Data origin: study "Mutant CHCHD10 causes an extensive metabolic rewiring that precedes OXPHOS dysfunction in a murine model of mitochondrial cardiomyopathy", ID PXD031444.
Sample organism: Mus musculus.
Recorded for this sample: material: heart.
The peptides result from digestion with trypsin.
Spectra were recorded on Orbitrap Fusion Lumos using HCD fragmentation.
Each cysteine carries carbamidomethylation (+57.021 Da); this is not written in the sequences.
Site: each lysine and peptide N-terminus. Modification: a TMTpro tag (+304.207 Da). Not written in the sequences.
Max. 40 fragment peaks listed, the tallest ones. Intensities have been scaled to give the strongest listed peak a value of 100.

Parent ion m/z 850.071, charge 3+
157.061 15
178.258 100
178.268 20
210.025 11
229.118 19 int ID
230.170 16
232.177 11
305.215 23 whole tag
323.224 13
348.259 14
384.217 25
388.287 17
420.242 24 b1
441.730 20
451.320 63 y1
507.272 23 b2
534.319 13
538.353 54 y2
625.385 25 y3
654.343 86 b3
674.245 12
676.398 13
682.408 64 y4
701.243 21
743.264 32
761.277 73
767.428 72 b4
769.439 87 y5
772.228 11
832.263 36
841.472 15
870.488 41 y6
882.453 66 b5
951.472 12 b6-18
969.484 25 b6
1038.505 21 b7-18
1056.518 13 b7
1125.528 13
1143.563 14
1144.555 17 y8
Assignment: DSFIDSSSSSSNCTSGSSK 0.99
PTMs: only the fixed ones; Elemental formula: C90[13C]14H168N24[15N]4O43S; Protein match: Ataxin-2 (Atxn2, O70305); Location: 811-829; Precursor neutral mass: 2547.191 Da; Residues the ladder does not order: N12-C13